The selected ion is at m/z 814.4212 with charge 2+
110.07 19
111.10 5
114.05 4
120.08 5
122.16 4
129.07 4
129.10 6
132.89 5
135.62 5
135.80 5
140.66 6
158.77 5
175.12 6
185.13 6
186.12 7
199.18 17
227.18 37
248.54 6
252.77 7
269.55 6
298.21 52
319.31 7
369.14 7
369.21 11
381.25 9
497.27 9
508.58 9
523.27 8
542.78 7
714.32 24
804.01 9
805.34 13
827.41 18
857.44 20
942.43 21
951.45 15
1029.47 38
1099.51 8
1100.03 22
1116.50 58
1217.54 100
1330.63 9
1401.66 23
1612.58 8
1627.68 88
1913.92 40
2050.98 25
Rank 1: LLALTSSDLGC[+57.0215]QPSR[+10.0083]
Probability: 99%
Modified residues: carbamidomethylation on C11 and a heavy SILAC label on R15
Backbone bonds with an ion: 11 of 14
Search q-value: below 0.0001
Measured neutral mass: 1626.828 Da
Peak assignments:
y11	1217.54
y10	1116.50
b3	298.21
y9	1029.47
b2	227.18
y6	714.32
y13	1401.66
y8	942.43
y7	827.41
a2	199.18
y3	369.21
y4	497.27
y12	1330.63
y1	185.13

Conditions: The material is from Homo sapiens. Proteolysis was carried out with trypsin. The experiment used Orbitrap Fusion Lumos as its mass spectrometer. Fragment m/z values are singly charged equivalents where a charge could be assigned, and as recorded otherwise.